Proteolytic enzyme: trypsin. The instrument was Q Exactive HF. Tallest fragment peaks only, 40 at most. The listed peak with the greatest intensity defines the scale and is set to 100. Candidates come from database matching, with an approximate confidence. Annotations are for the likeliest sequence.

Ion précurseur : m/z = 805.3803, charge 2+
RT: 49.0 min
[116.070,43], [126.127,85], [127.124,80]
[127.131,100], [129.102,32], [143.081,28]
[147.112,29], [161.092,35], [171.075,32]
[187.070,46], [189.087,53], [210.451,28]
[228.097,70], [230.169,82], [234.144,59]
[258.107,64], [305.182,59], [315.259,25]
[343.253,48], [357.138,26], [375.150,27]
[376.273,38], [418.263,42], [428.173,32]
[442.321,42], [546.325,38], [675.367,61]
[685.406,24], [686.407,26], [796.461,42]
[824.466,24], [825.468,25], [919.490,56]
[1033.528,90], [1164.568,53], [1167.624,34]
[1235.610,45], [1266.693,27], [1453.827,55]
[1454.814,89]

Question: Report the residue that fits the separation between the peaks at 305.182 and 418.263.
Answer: With a residue mass of 113.084, leucine or isoleucine (L/I) matches the gap of 113.081.

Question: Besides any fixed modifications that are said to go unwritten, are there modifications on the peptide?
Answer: Nope.

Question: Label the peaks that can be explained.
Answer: 147.112 y1; 234.144 y2; 305.182 y3; 418.263 y4; 546.325 y5; 675.367 y6; 919.490 y8; 1033.528 y9; 1164.568 y10; 1235.610 y11; 189.087 b2; 375.150 b4; 129.102 y1-H2O; 171.075 b2-H2O; 228.097 b3-H2O; 357.138 b4-H2O; 428.173 b5-H2O; 161.092 a2; 187.070 internal GE; 258.107 internal EQ

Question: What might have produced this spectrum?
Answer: STGEAMNLMEQLASK (confidence 99%)